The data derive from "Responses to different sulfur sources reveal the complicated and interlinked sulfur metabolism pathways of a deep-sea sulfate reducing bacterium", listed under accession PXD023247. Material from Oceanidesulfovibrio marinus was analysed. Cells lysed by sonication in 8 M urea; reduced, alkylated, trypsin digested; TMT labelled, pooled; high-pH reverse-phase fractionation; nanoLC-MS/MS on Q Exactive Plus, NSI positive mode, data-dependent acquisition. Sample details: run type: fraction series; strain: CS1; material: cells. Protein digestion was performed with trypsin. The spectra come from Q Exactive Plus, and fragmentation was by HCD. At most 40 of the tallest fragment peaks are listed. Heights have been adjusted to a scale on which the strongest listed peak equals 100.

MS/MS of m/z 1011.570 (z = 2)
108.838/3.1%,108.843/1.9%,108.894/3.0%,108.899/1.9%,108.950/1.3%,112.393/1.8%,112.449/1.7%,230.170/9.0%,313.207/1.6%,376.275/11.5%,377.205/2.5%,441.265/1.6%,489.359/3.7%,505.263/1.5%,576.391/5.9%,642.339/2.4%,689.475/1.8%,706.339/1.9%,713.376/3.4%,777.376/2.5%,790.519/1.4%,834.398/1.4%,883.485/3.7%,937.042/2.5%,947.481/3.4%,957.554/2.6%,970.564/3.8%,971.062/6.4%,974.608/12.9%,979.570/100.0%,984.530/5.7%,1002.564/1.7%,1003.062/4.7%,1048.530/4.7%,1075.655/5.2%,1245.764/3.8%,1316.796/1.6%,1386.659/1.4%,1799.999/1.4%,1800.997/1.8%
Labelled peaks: y1 = 376.275; y2 = 489.359; y3 = 576.391; y4 = 689.475; y5 = 790.519; y7 = 974.608; y8 = 1075.655; y10 = 1245.764; y11 = 1316.796; b1 = 377.205; b2 = 505.263; b4 = 706.339; b5 = 777.376; b6 = 834.398; b7 = 947.481; b8 = 1048.530; b2-CH4SO = 441.265; b4-CH4SO = 642.339; b5-CH4SO = 713.376; b7-CH4SO = 883.485; b8-CH4SO = 984.530; prec-CH4SO^2 = 979.570; prec-H2O^2 = 1002.564; prec-NH3^2 = 1003.062; tag ion = 230.170
Candidate peptides:
#1 (tmt)-M(ox)QSNAGLTPSTLSLK(tmt) 99%
Modified residues: a TMT 6/10/11-plex tag on the N-terminus, oxidation on M1 and a TMT 6/10/11-plex tag on K15 | Molecular formula: C81[13C]8H154N20[15N]2O28S | Calculated monoisotopic mass: 2021.1233 Da | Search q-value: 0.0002 | Source protein: glutamate synthase (NADPH) (DQK91_01380, A0A6P1ZLD3) | Taxon: Oceanidesulfovibrio marinus | Order taken from the database: S3-N4, P9-S10